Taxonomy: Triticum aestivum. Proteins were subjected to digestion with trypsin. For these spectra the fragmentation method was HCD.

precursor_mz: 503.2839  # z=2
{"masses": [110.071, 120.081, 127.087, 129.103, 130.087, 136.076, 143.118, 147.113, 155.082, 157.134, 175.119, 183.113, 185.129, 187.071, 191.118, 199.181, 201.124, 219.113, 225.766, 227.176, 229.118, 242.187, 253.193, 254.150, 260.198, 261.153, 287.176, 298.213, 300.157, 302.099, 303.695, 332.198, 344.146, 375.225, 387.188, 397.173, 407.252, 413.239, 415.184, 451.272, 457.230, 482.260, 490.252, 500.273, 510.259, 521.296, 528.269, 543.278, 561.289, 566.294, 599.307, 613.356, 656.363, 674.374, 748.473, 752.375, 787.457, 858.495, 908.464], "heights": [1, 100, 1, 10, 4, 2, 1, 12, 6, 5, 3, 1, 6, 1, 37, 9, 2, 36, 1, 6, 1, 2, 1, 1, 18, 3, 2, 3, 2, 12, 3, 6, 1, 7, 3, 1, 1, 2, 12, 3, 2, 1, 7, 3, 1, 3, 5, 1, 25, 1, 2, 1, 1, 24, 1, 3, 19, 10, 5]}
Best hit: FALLADDLK
Reliability: 0.99
Lower-ranked matches: none in contention
Modifications: none; Molecular formula: C47H76N10O14; Error: -1.0 ppm; Matched intensity: 86%; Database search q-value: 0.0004; Precursor neutral mass: 1004.553 Da; Order not fixed by the main ion series: none
Fragment matches:
120.081: imm(F)
129.103: y1-H2O
130.087: y1-NH3
147.113: y1
157.134: int(AL-CO)
185.129: int(AL)
187.071: int(AD)
191.118: a2
199.181: int(LL-CO)
201.124: int(DL-CO)
219.113: b2
227.176: int(LL)
229.118: int(DL)
242.187: y2-H2O
260.198: y2
298.213: int(ALL)
300.157: int(LAD)
302.099: int(ADD)
332.198: b3
344.146: int(DDL)
375.225: y3
413.239: int(LLAD)
415.184: int(LADD)
490.252: y4
543.278: y5-H2O
561.289: y5
656.363: y6-H2O
674.374: y6
787.457: y7
858.495: y8